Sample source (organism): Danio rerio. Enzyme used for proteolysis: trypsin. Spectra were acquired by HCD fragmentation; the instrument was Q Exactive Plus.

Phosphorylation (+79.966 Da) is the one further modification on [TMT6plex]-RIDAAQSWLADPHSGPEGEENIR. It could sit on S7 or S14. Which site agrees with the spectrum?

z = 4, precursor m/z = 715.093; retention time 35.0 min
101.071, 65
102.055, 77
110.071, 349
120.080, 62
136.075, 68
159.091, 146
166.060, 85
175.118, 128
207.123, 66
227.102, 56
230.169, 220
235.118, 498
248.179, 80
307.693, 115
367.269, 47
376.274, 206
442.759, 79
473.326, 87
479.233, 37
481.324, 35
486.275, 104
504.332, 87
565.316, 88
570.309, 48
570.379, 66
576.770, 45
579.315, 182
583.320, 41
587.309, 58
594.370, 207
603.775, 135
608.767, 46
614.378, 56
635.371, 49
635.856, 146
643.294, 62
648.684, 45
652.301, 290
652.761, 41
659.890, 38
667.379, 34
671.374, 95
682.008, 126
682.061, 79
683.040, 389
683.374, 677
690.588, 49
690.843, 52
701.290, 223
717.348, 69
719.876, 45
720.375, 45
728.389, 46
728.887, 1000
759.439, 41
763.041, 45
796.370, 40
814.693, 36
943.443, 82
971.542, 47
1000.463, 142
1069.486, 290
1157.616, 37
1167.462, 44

The position is S14, as in [TMT6plex]-RIDAAQSWLADPHS[Phospho]GPEGEENIR. S14 accounts for b8(2+) at 579.315, b9(2+) at 635.856 and b11(2+) at 728.887, which S7 cannot do.

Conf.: 99%
Identified fragments: imm(Q) = 101.07, imm(E) = 102.06, imm(H) = 110.07, imm(W) = 159.09, y1 = 175.12, internal-PH-CO = 207.12, internal-PE = 227.10, cleaved tag = 230.17, internal-PH = 235.12, b3(2+) = 307.69, b6(2+) = 442.76, b7(2+) = 486.28, b8-H2O(2+) = 570.31, b8(2+) = 579.32, y11-H3PO4(2+) = 603.78, b3 = 614.38, b9(2+) = 635.86, y12-H3PO4(2+) = 652.30, y11(2+) = 652.76, b10(2+) = 671.37, parent-H3PO4(4+) = 690.59, parent-H3PO4(4+) M+1 = 690.84, y12(2+) = 701.29, y6 = 717.35, b11-H2O(2+) = 719.88, b11-NH3(2+) = 720.38, b11(2+) = 728.89, y8 = 943.44, b7 = 971.54, y9 = 1000.46, y10-H3PO4 = 1069.49, b8 = 1157.62, y10 = 1167.46